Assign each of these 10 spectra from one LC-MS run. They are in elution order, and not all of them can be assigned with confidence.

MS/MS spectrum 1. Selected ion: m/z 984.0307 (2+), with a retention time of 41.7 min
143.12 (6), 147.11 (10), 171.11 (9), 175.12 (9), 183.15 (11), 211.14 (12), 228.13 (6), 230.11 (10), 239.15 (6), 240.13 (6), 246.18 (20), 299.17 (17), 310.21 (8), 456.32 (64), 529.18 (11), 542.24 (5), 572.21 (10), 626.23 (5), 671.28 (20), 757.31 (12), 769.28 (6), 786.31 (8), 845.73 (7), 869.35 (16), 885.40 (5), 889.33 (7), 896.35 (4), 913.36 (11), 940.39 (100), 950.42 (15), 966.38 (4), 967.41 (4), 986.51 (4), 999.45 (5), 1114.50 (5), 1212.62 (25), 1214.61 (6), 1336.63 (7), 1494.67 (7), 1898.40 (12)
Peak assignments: 147.11: y(1)+, 246.18: y(2)+, 456.32: y(4)+, 1212.62: y(11)+, 171.11: b(2)+, 299.17: b(4)+, 143.12: a(2)+, 228.13: internal VAG, 310.21: internal PIV
First choice: AVAGVTQKPNQSTNDPIVK, probability 0.90
Matched intensity: 32%
Measured neutral mass: 1966.047 Da
Peptide ends: one end was not made by the enzyme

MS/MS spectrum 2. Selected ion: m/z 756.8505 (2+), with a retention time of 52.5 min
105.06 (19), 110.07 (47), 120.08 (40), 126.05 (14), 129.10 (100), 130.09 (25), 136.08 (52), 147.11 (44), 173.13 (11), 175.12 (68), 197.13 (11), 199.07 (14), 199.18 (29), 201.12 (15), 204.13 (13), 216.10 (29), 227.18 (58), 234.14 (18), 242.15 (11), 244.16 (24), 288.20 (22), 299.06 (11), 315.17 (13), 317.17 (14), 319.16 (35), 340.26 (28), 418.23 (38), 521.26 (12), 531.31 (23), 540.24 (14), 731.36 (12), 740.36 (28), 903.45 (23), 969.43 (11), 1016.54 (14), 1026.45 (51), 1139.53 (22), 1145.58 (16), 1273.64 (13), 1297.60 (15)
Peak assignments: 175.12: y(1)+, 540.24: y(4)+, 740.36: y(6)+, 969.43: y(8)+, 1026.45: y(9)+, 1139.53: y(10)+, 1297.60: y(12)+, 216.10: b(2)+, 199.07: b(2)-NH3+, 136.08: imm Y
First choice: SQGTLGNN[Deamidated]SIYSDR, probability 0.70 or SQGTLGN[Deamidated]NSIYSDR, probability 0.30
Measured neutral mass: 1511.686 Da

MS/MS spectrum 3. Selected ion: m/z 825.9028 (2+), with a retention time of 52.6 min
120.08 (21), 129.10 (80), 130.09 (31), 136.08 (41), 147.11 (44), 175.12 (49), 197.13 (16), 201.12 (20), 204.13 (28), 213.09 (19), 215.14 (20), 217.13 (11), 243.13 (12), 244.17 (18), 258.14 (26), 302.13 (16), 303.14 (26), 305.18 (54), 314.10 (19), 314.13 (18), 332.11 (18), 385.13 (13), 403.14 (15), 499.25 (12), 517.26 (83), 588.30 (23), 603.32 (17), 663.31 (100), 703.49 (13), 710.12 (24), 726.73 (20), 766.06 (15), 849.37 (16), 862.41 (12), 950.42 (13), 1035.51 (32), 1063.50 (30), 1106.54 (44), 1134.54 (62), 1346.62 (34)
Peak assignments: 147.11: y(1)+, 204.13: y(2)+, 305.18: y(3)+, 517.26: y(5)+, 588.30: y(6)+, 663.31: b(5)+, 849.37: b(7)+, 950.42: b(8)+, 1063.50: b(9)+, 1134.54: b(10)+, 1346.62: b(12)+, 129.10: y(1)-H2O+, 130.09: y(1)-NH3+, 499.25: y(5)-H2O+, 303.14: b(2)-NH3+, 1035.51: a(9)+, 1106.54: a(10)+, 197.13: internal TI-H2O, 213.09: internal PD, 215.14: internal TI, 314.13: internal PDT, 403.14: internal N[Deamidated]GET, 136.08: imm Y
First choice: YRDIN[Deamidated]GETIAPDTGK, probability 0.95
Matched intensity: 72%
Measured neutral mass: 1649.791 Da

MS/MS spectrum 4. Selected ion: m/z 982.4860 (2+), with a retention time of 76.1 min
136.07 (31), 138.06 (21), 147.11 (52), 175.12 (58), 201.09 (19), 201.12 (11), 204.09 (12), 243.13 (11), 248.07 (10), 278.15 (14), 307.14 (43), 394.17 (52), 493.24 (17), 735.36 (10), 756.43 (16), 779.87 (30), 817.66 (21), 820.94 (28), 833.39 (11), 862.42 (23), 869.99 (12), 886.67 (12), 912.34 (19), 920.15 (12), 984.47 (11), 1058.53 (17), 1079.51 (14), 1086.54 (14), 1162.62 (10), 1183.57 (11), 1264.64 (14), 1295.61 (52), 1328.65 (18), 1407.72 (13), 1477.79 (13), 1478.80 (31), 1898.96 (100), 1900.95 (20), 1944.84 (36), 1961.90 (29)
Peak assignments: 147.11: y(1)+, 307.14: y(2)+, 394.17: y(3)+, 493.24: y(4)+, 243.13: b(2)+, 1328.65: b(11)+, 1264.64: b(11)-CH4SO+
First choice: LEM[Oxidation]NREPTVLEAAVSC[Carbamidomethyl]K with an M+1 precursor, probability 0.80 or LEMNREP[Oxidation]TVLEAAVSC[Carbamidomethyl]K with an M+1 precursor, probability 0.10
Measured neutral mass: 1962.957 Da (M+1 peak)

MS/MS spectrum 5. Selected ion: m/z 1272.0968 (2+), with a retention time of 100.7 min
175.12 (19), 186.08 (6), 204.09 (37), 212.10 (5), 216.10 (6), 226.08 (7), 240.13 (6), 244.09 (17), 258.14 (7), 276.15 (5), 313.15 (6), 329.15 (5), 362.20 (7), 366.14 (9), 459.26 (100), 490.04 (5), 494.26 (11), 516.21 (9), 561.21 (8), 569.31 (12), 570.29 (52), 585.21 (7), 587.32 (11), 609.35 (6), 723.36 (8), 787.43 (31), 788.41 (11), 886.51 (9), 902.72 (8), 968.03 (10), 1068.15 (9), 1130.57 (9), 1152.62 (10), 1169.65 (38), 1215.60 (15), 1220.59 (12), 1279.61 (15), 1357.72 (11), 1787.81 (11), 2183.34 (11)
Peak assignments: 362.20: y(3)+, 459.26: y(4)+, 587.32: y(5)+, 787.43: y(7)+, 886.51: y(8)+, 1169.65: y(11)+, 1357.72: y(13)+, 561.21: b(5)+, 569.31: y(5)-H2O+, 570.29: y(5)-NH3+, 1152.62: y(11)-NH3+, 212.10: internal PN, 216.10: internal NT, 226.08: internal EN-H2O, 244.09: internal EN, 313.15: internal PNT
First choice: STENESESSSFSTPSVVSIQPNTK with an M+1 precursor, probability 0.90
Matched intensity: 57%
Measured neutral mass: 2542.179 Da (M+1 peak)

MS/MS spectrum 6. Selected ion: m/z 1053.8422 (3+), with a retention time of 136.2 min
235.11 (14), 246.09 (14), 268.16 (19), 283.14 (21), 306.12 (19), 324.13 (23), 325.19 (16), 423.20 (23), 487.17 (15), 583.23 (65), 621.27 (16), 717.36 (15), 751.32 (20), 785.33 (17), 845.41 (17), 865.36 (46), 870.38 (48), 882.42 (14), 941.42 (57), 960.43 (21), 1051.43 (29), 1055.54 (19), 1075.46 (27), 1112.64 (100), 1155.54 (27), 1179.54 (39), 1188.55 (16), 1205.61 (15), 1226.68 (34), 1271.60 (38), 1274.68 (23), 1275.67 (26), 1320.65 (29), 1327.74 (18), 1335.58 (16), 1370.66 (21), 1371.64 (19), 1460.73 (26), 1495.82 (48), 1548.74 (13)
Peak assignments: 324.13: b(3)+, 423.20: b(4)+, 583.23: b(5)+, 751.32: b(7)+, 865.36: b(8)+, 1051.43: b(9)+, 1179.54: b(10)+, 306.12: b(3)-H2O+, 1320.65: b(25)-NH3++, 268.16: internal PVA, 283.14: internal PAN
First choice: HGEVC[Carbamidomethyl]PANWKPNSATIKPDPVASLSYFSS, probability 0.90
Matched intensity: 31%
Measured neutral mass: 3158.505 Da
Peptide ends: one end was not made by the enzyme

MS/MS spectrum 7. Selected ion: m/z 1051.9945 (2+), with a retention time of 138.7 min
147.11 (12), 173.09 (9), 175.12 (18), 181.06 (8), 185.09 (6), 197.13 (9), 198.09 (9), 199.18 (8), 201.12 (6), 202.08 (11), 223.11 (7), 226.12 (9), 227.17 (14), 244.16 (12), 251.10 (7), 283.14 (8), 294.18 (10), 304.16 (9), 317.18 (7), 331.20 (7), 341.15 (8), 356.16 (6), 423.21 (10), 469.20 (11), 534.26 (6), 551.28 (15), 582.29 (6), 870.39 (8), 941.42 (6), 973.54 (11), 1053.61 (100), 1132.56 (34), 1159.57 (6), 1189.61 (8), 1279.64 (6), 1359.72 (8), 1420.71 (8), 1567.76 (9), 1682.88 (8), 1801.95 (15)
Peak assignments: 147.11: y(1)+, 294.18: y(2)+, 551.28: y(4)+, 1132.56: y(9)+, 1279.64: y(10)+, 173.09: b(2)+, 534.26: y(4)-NH3+, 356.16: b(4)-H2O+, 341.15: internal PQN[Deamidated], 469.20: internal PQN[Deamidated]Q, 582.29: internal PQN[Deamidated]QI
First choice: ATSNVFGM[Oxidation]FPQN[Deamidated]QIQEFK, probability 0.55 or ATSNVFGM[Oxidation]FPQ[Deamidated]NQIQEFK, probability 0.15 or ATSNVFGM[Oxidation]FPQNQ[Deamidated]IQEFK, probability 0.15
Measured neutral mass: 2101.974 Da

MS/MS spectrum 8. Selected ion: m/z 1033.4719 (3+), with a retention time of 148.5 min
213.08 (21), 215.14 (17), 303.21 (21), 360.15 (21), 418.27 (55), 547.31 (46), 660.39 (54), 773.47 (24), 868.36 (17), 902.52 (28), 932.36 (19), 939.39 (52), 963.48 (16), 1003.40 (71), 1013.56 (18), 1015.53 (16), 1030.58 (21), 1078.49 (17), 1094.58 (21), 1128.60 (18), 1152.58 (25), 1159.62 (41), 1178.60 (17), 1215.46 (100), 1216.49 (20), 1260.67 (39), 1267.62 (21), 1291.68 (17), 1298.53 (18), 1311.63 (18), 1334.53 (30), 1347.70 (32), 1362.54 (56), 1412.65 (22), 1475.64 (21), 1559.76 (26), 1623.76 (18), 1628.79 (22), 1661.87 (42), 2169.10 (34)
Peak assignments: 418.27: y(4)+, 547.31: y(5)+, 660.39: y(6)+, 773.47: y(7)+, 902.52: y(8)+, 1030.58: y(9)+, 1159.62: y(10)+, 1260.67: y(11)+, 1347.70: y(12)+, 1623.76: y(14)+, 932.36: b(8)+, 1003.40: b(9)+, 1215.46: b(11)+, 1362.54: b(12)+, 1475.64: b(13)+, 360.15: internal PDF
First choice: MM[Dioxidation]SGIHQDAPDFIEM[Oxidation]STEQEILETGIK, probability 0.55 or M[Dioxidation]MSGIHQDAPDFIEM[Oxidation]STEQEILETGIK, probability 0.30
Measured neutral mass: 3097.394 Da

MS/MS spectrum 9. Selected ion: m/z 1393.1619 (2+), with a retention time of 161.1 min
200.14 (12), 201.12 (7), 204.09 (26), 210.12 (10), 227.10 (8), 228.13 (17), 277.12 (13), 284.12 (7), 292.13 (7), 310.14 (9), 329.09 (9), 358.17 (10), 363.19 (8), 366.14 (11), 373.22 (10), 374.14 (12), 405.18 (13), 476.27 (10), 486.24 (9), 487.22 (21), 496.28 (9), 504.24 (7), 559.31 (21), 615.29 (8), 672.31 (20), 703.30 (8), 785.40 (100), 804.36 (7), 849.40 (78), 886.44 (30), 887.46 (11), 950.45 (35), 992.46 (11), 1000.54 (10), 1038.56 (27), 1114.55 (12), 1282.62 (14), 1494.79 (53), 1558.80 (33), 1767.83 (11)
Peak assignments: 363.19: y(3)+, 476.27: y(4)+, 849.40: y(7)+, 950.45: y(8)+, 1558.80: y(14)+, 228.13: b(2)+, 504.24: b(4)+, 559.31: y(5)-CH4SO+, 785.40: y(7)-CH4SO+, 1494.79: y(14)-CH4SO+, 210.12: b(2)-H2O+, 358.17: b(3)-NH3+, 486.24: b(4)-H2O+, 487.22: b(4)-NH3+, 672.31: b(6)-NH3+, 200.14: a(2)+, 284.12: internal DPA, 374.14: internal PEM[Oxidation], 405.18: internal FEQ, 496.28: internal PAVLD, 703.30: internal PEM[Oxidation]ISE
First choice: QVFEQGC[Carbamidomethyl]VYDPAVLDITPEM[Oxidation]ISEK with an M+1 precursor, probability 0.75 or QVFEQGC[Carbamidomethyl]VYDPAVLDITP[Oxidation]EMISEK with an M+1 precursor, probability 0.15
Measured neutral mass: 2784.309 Da (M+1 peak)

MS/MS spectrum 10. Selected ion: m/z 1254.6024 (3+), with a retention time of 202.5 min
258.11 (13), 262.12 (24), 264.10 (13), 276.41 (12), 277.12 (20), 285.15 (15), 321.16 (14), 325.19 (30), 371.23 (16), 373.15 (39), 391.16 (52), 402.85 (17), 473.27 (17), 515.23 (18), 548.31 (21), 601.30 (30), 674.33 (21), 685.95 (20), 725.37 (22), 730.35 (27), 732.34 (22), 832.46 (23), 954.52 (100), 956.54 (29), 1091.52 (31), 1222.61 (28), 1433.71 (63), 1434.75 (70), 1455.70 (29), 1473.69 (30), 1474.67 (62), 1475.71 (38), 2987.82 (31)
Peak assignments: 548.31: y(5)+, 832.46: y(8)+, 1433.71: y(14)+, 1091.52: y(21)++, 277.12: b(2)+, 391.16: b(3)+, 373.15: b(3)-H2O+, 285.15: internal NAV, 325.19: internal PVQ, 601.30: internal PVQFE
First choice: EFNVPVQFEEVNFGFSDNLDPNGGLYNAVNSVTK with an M+1 precursor, probability 0.45 or EFNVPVQFEEVN[Deamidated]FGFSDNLDPNGGLYNAVNSVTK, probability 0.05
Measured neutral mass: 3760.785 Da (M+1 peak)

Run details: The sample derives from Schistosoma mansoni. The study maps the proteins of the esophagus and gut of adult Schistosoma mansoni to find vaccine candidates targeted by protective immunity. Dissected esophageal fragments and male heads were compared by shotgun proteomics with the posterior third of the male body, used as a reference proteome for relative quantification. Adult worms perfused from mice at 45 days, fixed in RNAlater, microdissected; sonicated, RapiGest denaturation, reduction/alkylation, trypsin digestion; nano-LC-MS/MS DDA on Q Exactive HF, Orbitrap Fusion (CID/HCD) or Q Exactive (geLC). The digestion used trypsin.